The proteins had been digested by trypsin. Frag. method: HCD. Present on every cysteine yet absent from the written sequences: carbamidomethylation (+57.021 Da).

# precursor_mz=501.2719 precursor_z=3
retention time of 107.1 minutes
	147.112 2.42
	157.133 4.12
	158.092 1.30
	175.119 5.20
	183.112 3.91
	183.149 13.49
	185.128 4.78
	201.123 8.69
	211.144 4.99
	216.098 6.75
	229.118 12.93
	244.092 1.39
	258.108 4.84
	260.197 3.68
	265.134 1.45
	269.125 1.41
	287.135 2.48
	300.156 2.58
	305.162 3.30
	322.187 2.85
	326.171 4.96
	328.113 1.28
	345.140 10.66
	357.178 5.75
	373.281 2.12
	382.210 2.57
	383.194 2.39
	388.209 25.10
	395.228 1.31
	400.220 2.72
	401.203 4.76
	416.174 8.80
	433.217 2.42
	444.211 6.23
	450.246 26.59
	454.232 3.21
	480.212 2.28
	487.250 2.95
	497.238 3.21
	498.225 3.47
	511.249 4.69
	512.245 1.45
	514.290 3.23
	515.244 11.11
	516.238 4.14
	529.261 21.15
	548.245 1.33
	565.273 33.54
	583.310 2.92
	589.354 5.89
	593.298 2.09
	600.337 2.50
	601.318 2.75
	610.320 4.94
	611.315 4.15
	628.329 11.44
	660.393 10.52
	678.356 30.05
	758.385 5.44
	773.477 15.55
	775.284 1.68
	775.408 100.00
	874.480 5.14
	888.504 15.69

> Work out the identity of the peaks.
a2 (157.133), y1-NH3 (158.092), y1 (175.119), PL-CO internal (183.149), b2 (185.128), PL internal (211.144), SQ internal (216.098), DQ internal (244.092), QE internal (258.108), ASQ-H2O internal (269.125), ASQ internal (287.135), y2-NH3 (305.162), y2 (322.187), PLD internal (326.171), SQE internal (345.140), QEV internal (357.178), b4-H2O (382.210), b4-NH3 (383.194), y6^2 (388.209), b4 (400.220), ASQE internal (416.174), y3-NH3 (433.217), SQEV internal (444.211), y3 (450.246), PLDQ internal (454.232), b5-H2O (511.249), b5 (529.261), y4-NH3 (548.245), y4 (565.273), a6 (600.337), b6-H2O (610.320), b6 (628.329), y5 (678.356), y6-NH3 (758.385), y6 (775.408), y7 (874.480)

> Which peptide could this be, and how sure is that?
IASQEVVPLDQFR
Estimated confidence: 99%
Apparently also in the isolation window: IDLASEIIK [z=2] - y1 (147.112), b2 (229.118), y2 (260.197), y3 (373.281), y5 (589.354), y6 (660.393), y7 (773.477), y8 (888.504)